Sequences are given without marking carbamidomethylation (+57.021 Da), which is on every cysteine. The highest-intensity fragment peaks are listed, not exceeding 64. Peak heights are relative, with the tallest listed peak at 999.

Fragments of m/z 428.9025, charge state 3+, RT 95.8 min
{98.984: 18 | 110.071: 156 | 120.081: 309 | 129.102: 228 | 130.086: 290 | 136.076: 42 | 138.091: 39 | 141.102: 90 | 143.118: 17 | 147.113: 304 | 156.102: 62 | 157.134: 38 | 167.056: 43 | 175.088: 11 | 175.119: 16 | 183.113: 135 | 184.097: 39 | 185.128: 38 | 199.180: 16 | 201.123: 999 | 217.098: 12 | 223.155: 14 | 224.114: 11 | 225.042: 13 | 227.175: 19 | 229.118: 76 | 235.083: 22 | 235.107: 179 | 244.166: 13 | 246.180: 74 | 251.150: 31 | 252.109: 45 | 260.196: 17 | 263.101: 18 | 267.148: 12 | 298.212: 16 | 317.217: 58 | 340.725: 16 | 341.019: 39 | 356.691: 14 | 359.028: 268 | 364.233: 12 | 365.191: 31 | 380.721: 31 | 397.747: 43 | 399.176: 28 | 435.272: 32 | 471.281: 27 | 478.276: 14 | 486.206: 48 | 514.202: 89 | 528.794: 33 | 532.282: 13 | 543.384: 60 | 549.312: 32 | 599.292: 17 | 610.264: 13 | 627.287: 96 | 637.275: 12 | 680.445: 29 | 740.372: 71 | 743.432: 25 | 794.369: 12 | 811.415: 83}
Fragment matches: {"110.071": "imm H", "120.081": "imm F", "129.102": "y1-H2O", "130.086": "y1-NH3", "147.113": "y1", "157.134": "int(LA-CO)", "185.128": "int(LA)", "199.180": "int(LL-CO)", "201.123": "a2", "223.155": "int(HL-CO)", "224.114": "int(NH-CO)", "227.175": "int(LL)", "229.118": "b2", "235.107": "int(DF-CO)", "246.180": "y2", "251.150": "int(HL)", "252.109": "int(NH)", "263.101": "int(DF)", "298.212": "int(LLA)", "317.217": "y3", "340.725": "y6++", "364.233": "int(HLL)", "365.191": "int(NHL)", "397.747": "y7++", "399.176": "int(FNH)", "435.272": "int(HLLA)", "471.281": "y8++", "478.276": "int(NHLL)", "514.202": "int(DFNH)", "528.794": "y9++", "543.384": "y5", "680.445": "y6"}
Best candidate: DLDFNHLLAVK
P(correct): 99%
Modifications: none
Calculated monoisotopic mass: 1283.6874 Da
Error: -1.3 ppm
Intensity explained: 71%
Bond coverage: 8 of 10
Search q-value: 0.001
Precursor neutral mass: 1283.686 Da

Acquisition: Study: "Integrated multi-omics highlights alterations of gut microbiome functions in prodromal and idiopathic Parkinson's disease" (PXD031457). Fecal proteins reduced (DTT), alkylated (iodoacetamide), SP3 bead clean-up, trypsin digestion, two peptide elution fractions; nanoLC on Acclaim PepMap C18 coupled via TriVersa NanoMate to Q Exactive HF, full MS 350-1550 m/z at 120,000 resolution, label-free. Recorded for this sample: organism: human gut metagenome; material: feces. For digestion, trypsin was used. Measured on Q Exactive HF.